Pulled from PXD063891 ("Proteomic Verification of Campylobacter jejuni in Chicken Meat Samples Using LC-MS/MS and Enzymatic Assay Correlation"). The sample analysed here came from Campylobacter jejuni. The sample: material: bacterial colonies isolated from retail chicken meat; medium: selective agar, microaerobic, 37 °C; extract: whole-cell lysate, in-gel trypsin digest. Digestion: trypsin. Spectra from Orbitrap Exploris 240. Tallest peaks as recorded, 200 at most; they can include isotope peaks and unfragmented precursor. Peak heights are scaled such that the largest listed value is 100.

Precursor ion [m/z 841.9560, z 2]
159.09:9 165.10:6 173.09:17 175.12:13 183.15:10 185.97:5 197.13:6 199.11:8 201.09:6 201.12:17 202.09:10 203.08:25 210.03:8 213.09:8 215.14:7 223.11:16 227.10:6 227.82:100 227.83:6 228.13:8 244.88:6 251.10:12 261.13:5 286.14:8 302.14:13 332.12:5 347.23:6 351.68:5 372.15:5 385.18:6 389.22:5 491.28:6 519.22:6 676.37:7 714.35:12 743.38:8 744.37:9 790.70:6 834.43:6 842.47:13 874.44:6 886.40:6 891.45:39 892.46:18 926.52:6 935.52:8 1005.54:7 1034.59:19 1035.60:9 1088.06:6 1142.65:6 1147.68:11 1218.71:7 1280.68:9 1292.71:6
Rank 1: TAEYAIVSLIMDTKK [90%]
Modifications: none
Elemental formula: C75H127N17O24S
Precursor mass error: +0.8 ppm
Cleavages seen: 7 of 14
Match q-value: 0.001
Measured neutral mass: 1681.897 Da
Peak annotations:
173.09 b2
302.14 b3
491.28 y4
935.52 y8
1034.59 y9
1035.60 y9 iso1
1147.68 y10
1218.71 y11